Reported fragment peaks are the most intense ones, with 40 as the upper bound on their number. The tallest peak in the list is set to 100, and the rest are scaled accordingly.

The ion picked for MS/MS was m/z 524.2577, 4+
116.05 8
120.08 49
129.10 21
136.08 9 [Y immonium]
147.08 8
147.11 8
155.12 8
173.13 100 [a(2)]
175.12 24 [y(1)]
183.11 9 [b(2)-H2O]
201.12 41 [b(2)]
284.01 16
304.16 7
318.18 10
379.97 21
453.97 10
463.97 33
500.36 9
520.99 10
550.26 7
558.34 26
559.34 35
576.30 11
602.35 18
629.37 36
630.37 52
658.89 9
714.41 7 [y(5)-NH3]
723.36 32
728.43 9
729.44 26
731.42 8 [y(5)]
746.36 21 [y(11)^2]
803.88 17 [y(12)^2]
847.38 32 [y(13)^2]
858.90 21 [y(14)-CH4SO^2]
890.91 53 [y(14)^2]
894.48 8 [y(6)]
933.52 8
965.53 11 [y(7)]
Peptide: LSISSDNM(+15.99)QHAYWELKR
Reliability: firm, 99%
Modifications: oxidation on M8; Monoisotopic mass: 2093.0000 Da; Precursor error: +0.8 ppm; Matched intensity: 43%; Bonds covered: 9 of 16; Source protein: 5-azacytidine-induced protein 2 (AZI2, Q9H6S1); Species: Homo sapiens

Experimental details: Source organism: Homo sapiens. Enzyme: trypsin. Tandem mass spectra were obtained by HCD.